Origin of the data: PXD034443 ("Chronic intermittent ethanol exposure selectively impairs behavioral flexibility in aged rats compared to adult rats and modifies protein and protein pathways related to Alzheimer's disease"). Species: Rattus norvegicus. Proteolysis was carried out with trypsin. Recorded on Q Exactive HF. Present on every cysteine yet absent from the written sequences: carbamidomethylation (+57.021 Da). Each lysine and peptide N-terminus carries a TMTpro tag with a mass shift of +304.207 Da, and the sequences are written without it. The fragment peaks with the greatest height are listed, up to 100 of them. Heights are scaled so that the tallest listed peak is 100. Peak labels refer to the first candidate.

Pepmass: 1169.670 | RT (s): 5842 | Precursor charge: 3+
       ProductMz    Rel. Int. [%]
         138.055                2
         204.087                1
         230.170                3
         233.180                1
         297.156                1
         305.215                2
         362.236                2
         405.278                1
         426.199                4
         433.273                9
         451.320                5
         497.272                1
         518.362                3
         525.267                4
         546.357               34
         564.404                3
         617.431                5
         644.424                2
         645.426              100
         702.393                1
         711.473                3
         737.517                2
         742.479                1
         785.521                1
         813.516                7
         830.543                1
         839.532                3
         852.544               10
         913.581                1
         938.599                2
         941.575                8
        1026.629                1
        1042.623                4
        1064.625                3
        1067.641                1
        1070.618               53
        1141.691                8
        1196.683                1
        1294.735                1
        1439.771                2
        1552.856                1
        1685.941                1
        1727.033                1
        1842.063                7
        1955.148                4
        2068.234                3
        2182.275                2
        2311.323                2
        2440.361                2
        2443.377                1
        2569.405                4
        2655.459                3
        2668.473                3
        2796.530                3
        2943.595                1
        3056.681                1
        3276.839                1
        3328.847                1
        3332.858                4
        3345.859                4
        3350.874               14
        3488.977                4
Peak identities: 451.320 -> y1 | 564.404 -> y2 | 711.473 -> y3 | 839.532 -> y4 | 938.599 -> y5 | 1067.641 -> y6 | 1196.683 -> y7 | 1439.771 -> y9 | 1552.856 -> y10 | 2443.377 -> y15 | 2655.459 -> y17 | 737.517 -> b1 | 852.544 -> b2 | 1064.625 -> b4 | 1294.735 -> b6 | 1727.033 -> b7 | 1842.063 -> b8 | 1955.148 -> b9 | 2068.234 -> b10 | 2182.275 -> b11 | 2311.323 -> b12 | 2440.361 -> b13 | 2569.405 -> b14 | 2668.473 -> b15 | 2796.530 -> b16 | 2943.595 -> b17 | 3056.681 -> b18 | 305.215 -> whole tag
Candidate peptides:
1. KDPDMVKDIINEEEVQFLK, 99%
Molecular formula: C133[13C]28H264N28[15N]8O46S | From protein: Alanine--tRNA ligase, cytoplasmic (Aars1, P50475) | Protein positions: 366-384 | Species: Rattus norvegicus